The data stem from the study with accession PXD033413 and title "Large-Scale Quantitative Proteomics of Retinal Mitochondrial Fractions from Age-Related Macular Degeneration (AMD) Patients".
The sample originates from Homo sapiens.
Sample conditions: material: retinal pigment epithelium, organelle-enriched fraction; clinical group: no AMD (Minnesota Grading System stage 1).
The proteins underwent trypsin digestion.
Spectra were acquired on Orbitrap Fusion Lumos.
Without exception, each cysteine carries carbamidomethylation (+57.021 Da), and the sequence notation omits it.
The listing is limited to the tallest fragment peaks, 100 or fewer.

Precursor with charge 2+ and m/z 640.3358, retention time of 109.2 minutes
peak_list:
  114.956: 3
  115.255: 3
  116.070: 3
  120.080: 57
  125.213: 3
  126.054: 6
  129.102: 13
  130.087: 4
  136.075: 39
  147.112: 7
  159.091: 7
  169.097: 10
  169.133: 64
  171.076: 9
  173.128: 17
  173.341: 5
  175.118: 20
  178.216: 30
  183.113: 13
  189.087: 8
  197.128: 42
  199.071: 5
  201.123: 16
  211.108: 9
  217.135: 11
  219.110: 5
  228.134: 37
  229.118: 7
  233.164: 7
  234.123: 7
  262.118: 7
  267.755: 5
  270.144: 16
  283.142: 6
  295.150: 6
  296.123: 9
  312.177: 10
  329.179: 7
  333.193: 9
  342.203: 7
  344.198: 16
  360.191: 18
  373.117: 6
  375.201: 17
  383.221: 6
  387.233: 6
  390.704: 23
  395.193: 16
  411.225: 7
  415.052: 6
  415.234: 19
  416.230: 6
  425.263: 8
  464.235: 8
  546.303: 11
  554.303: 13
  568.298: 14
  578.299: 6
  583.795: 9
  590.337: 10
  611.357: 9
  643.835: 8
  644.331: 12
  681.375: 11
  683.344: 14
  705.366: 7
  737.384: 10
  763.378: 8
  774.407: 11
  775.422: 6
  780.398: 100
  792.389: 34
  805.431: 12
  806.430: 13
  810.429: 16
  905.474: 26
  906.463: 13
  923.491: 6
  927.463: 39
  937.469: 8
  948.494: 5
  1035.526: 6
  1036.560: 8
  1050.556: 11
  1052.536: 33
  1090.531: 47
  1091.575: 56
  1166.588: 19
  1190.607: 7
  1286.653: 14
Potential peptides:
1. INFISDKEWK: 99%
PTMs: none
Theoretical neutral mass: 1278.6608 Da
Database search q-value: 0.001
Marked peaks: immonium F 120.080, b2 228.134, y6 792.389, y8 1052.536, y7 905.474, y9 1166.588, b3 375.201, y1-H2O 129.102, y4 590.337, y9²⁺ 583.795, y2 333.193, b2-NH3 211.108, y1 147.112, y5 705.366, immonium W 159.091, y8-NH3 1035.526, y1-NH3 130.087